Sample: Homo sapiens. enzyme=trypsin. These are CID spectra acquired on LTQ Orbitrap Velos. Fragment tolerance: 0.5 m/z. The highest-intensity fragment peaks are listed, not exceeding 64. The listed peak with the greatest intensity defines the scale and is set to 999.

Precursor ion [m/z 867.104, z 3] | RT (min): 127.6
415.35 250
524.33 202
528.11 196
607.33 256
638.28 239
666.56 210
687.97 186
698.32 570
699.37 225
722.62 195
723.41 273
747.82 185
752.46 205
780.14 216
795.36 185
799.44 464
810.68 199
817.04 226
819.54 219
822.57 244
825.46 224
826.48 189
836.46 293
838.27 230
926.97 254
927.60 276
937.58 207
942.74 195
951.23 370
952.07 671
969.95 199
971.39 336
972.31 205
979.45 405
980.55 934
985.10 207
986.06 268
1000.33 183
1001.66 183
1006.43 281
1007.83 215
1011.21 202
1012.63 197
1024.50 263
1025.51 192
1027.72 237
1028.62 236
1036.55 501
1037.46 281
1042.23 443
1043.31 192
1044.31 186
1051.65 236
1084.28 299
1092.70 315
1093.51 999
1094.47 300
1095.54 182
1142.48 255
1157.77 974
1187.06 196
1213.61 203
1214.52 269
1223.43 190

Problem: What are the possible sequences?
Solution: AATTGHVIDIYAC[Carbamidomethyl]ALDQTGLLEMK[Label:13C(6)15N(2)]
Posterior probability: 99%

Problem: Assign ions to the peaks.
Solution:
| m/z | ion |
|---|---|
| 528.11 | y4+ |
| 698.32 | y6+ +GL |
| 799.44 | y7+ +T |
| 638.28 | b7+ |
| 979.45 | b10+ +IDI |
| 1142.48 | b11+ +Y |
| 1213.61 | b12+ +A |
| 607.33 | b12++ |
| 951.23 | b18++ |
| 1036.55 | b20++ +GL |
| 1093.51 | b21++ +L |
| 1157.77 | b22++ +E |
| 1024.50 | y9-H2O+ |
| 699.37 | y6+ isotope |
| 1025.51 | y9-H2O+ isotope |